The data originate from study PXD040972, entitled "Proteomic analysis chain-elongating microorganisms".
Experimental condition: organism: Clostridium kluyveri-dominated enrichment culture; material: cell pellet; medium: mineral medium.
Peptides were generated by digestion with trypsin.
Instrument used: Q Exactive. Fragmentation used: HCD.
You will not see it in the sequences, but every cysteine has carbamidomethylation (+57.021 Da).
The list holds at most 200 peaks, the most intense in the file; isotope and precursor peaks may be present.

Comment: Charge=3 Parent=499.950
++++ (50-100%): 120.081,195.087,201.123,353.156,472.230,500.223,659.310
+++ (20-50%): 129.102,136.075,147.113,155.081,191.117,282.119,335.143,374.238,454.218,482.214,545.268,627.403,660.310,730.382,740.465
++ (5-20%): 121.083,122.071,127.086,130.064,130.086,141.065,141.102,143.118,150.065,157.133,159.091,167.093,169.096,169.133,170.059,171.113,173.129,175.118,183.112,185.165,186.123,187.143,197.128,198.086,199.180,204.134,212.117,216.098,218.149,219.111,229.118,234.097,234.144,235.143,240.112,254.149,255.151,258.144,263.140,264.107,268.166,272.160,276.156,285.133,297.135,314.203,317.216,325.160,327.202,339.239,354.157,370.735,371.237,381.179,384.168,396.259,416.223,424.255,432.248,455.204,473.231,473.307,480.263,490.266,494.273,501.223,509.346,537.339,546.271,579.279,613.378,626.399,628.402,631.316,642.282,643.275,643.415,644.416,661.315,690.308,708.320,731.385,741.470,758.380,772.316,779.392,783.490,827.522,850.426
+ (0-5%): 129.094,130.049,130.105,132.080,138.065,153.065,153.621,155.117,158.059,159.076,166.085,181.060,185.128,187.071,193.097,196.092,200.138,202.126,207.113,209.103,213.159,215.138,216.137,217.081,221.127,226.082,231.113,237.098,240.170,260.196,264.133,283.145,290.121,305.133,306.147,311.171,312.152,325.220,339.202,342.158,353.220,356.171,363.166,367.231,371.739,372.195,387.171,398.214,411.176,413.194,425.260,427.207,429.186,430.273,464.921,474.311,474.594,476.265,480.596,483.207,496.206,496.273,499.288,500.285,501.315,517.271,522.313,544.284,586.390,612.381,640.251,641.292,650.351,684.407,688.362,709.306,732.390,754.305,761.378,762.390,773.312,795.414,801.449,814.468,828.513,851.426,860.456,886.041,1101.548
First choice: RASTENVPGIVGIGK (near certain, 99%)
Molecular formula: C64H112N20O21; Calculated mass: 1496.8311 Da; Intensity explained: 28%; Bonds covered: 11 of 14; Observed mass: 1496.828 Da; Order not shown by the fragments: R1-T4
What each peak is:
b6: 659.310
y1-H2O: 129.102
y8: 740.465
b5: 545.268
a7: 730.382
y1: 147.113
b6 13C: 660.310
y4: 374.238
y1-NH3: 130.086
y8^2+: 370.735
y2: 204.134
int VPG: 254.149
y7: 643.415
int PGIVG: 424.255
y8 13C: 741.470
int PGI: 268.166
a7 13C: 731.385
y5: 473.307
b7: 758.380
a6: 631.316
y2-H2O: 186.123
y8^2+ 13C: 371.237
b4: 416.223
b5 13C: 546.271
b6 13C2: 661.315
int PGIVGI: 537.339
b6-NH3: 642.282
precursor-NH3^3+: 494.273
y3: 317.216
int GIVG: 327.202
int VPG 13C: 255.151
y7 13C: 644.416
b4-H2O: 398.214
b6-H2O: 641.292
y6: 586.390
a5: 517.271
y5 13C: 474.311
int PGIVG 13C: 425.260
int VPGI: 367.231
b5-H2O^2+: 264.133
a7 13C2: 732.390
y8^2+ 13C2: 371.739
int NVP: 311.171